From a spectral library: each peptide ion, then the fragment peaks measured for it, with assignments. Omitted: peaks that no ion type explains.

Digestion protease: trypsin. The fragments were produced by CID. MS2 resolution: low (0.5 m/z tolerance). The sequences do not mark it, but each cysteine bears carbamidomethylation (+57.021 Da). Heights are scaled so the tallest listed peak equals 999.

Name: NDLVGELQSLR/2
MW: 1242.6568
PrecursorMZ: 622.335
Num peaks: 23
230.01 32 b2+
288.19 40 y2+
343.10 377 b3+
375.21 142 y3+
414.16 59 a4+
442.19 354 b4+
443.16 76 b4+ isotope
503.33 109 y4+
504.19 32 y4+ isotope
507.94 130 y9++
613.48 456 precursor-H2O++
616.38 104 y5+
617.38 38 y5+ isotope
741.37 91 b7+
745.32 52 y6+
802.40 999 y7+
803.42 273 y7+ isotope
869.42 88 b8+
870.44 42 b8+ isotope
901.49 374 y8+
902.54 92 y8+ isotope
1014.63 57 y9+
1069.53 62 b10+
Chance of being right: 99%